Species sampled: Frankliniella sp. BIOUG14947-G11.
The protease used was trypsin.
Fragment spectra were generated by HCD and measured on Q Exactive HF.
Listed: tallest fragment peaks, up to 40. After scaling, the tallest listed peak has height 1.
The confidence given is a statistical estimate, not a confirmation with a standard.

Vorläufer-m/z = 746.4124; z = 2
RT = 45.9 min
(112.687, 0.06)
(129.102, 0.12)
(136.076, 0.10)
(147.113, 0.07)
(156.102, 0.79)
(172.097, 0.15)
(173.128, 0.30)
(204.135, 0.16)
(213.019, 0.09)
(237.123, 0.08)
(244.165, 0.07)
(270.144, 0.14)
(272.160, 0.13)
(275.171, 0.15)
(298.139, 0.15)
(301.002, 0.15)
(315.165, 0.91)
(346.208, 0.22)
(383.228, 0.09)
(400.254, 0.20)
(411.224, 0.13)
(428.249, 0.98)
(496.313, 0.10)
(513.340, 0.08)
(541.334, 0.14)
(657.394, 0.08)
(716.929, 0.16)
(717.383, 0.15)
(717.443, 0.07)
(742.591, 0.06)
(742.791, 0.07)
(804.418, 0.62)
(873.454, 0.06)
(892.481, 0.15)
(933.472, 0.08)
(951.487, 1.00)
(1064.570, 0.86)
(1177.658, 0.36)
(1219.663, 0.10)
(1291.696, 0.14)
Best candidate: K(lac)NILFSGTNVAAGK (strong)
Calculated mass: 1490.8093 Da | Mass error: +0.6 ppm | Cleavages seen: 10 of 13 | Stretches of unproven order: G7-V10
Identified fragments:
129.102,y1-H2O
147.113,y1
173.128,a1
204.135,y2
275.171,y3
298.139,b2-NH3
315.165,b2
346.208,y4
400.254,a3
411.224,b3-NH3
428.249,b3
513.340,a4
541.334,b4
717.383,y8
804.418,y9
933.472,y10-H2O
951.487,y10
1064.570,y11
1177.658,y12
1291.696,y13